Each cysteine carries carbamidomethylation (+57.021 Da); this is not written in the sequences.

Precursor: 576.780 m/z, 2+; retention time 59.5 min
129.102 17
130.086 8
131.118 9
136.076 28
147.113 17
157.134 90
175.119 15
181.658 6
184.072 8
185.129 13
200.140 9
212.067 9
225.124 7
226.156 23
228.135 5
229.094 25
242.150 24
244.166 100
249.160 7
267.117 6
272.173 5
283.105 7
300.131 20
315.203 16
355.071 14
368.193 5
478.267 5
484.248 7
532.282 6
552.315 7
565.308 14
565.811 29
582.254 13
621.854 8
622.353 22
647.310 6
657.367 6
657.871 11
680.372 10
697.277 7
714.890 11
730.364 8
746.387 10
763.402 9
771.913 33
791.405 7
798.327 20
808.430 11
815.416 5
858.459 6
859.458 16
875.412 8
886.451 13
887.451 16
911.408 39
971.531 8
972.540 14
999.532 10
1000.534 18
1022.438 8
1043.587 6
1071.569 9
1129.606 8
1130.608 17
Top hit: LQLTDYEDR
Confidence in the match: 99%
Could also be: -
Theoretical neutral mass: 1151.5459 Da
Matched intensity: 17%
Bonds covered: 5 of 8
Organism: Mycobacterium tuberculosis
Observed mass: 1151.545 Da
Residues the ladder does not order: L1-Q2, Y6-D8
Ion assignments:
immonium Y: 136.076
y1: 175.119
b2-NH3: 225.124
b2: 242.150
y4: 582.254
y5: 697.277
y6: 798.327
y7: 911.408
y8-NH3: 1022.438
Likely also present: AINNALGGNRPAVYAPK, 3+, precursor 575.98. Ions: y1 147.113, b2 185.129, y2 244.166, y3 315.203, y4 478.267, b5 484.248, y11 1129.606

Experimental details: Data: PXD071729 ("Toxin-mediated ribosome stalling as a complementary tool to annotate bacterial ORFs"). Sample: Mycobacterium tuberculosis H37Rv. Peptides were generated by digestion with trypsin. What were the spectra measured on? Orbitrap Eclipse.